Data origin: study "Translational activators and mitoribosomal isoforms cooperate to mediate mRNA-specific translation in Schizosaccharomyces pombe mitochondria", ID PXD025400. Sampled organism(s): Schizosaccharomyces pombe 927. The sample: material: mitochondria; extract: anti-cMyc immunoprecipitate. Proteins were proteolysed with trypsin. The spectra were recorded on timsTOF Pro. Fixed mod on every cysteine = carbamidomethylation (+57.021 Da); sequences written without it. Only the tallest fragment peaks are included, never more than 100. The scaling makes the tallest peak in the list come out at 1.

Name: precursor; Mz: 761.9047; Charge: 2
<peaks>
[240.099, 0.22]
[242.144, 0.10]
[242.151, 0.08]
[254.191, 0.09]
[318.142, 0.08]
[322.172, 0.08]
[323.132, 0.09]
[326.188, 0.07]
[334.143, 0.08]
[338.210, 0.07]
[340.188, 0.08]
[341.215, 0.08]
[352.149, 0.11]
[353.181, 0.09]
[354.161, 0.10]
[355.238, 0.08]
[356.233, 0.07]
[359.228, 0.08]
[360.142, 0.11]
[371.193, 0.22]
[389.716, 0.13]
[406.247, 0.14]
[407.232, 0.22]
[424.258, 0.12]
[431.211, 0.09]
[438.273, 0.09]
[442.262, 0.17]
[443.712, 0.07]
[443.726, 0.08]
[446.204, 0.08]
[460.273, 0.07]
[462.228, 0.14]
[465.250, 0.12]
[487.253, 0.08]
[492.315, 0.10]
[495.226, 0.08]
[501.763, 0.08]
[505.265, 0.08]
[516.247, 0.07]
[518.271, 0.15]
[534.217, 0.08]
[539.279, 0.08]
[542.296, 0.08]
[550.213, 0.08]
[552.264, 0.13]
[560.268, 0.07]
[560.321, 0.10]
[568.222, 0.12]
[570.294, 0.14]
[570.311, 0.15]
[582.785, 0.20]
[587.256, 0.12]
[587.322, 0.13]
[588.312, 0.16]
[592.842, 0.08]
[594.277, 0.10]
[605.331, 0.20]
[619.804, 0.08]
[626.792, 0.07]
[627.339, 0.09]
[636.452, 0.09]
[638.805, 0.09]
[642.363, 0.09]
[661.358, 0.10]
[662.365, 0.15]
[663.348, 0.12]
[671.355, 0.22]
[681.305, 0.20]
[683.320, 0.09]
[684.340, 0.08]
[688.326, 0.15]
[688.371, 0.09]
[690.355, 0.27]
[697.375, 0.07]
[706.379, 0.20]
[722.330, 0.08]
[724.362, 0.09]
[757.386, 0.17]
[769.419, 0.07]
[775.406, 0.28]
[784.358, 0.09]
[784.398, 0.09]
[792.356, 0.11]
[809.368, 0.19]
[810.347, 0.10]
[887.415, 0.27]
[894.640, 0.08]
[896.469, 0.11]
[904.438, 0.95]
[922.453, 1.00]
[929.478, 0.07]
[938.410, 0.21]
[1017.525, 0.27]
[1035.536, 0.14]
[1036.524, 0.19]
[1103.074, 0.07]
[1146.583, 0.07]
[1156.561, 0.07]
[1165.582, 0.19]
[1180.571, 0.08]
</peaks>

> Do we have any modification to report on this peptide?
No.

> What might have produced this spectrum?
QLLSYTSELEQIV
Probability correct: 0.99

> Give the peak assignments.
242.151: b2
334.143: internal SYT-18
338.210: b3-17
352.149: internal SYT
353.181: internal LEQ-18
355.238: b3
359.228: y3
371.193: internal LEQ
424.258: b4-18
431.211: internal TSEL
442.262: b4
587.322: b5-18
588.312: b5-17
605.331: b5
688.371: b6-18
706.379: b6
775.406: b7-18
904.438: b8-18
922.453: b8
1017.525: b9-18
1035.536: b9
1146.583: b10-18

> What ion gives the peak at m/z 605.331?
m/z 605.331 represents b5, namely the first 5 residues (QLLSY), charge 1+.

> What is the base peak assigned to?
That peak, m/z 922.453, is b8: the first 8 residues (QLLSYTSE), charge 1+.

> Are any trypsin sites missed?
Missed sites: 0.

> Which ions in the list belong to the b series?
b2, b3, b4, b5, b6, b8 and b9.